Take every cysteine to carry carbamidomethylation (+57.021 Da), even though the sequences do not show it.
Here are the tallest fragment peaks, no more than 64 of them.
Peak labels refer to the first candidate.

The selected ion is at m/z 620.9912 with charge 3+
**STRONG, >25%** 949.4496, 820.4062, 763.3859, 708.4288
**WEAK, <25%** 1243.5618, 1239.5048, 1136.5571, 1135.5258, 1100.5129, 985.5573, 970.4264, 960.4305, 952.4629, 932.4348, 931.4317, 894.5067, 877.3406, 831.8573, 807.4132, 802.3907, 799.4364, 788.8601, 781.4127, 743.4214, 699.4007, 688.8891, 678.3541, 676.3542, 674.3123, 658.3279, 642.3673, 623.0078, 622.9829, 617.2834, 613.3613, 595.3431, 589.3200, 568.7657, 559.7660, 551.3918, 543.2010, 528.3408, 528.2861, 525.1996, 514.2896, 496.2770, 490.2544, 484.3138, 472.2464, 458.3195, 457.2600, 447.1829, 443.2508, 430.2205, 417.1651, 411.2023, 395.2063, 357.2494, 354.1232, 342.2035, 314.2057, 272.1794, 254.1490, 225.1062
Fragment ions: 490.2544 -> y_4, 589.3200 -> y_5, 676.3542 -> y_6, 763.3859 -> y_7, 820.4062 -> y_8, 949.4496 -> y_9, 1135.5258 -> y_10, 484.3138 -> b_5, 613.3613 -> b_6, 472.2464 -> y_4-18, 802.3907 -> y_8-18, 931.4317 -> y_9-18, 254.1490 -> b_3-18, 595.3431 -> b_6-18, 708.4288 -> b_7-18, 894.5067 -> b_8-18, 314.2057 -> internal TLV, 342.2035 -> internal LVE, 417.1651 -> internal SVDD, 443.2508 -> internal TLVE, 528.2861 -> internal VELW
Peptide call: GLTLVELWEGSSVDDIK
Estimated probability: 0.99
Other possibilities: n/a
Elemental formula: C83H133N19O29
Matched intensity: 60%
Backbone bonds with an ion: 9 of 16
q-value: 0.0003
Order not shown by the fragments: G1-V5, D14-K17

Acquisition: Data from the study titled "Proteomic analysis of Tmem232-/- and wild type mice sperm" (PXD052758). Taxonomy: Mus musculus. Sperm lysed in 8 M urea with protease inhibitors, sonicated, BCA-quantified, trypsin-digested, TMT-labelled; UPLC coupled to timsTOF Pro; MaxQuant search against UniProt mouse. Sample conditions: material: sperm from caudal epididymis; time: 8 weeks old; multiplexed genotypes: Tmem232 knockout and wild type. The peptides come from proteins digested with trypsin. Instrument for these spectra: timsTOF Pro. Where isotope peaks gave a fragment's charge, it was converted to its singly charged m/z.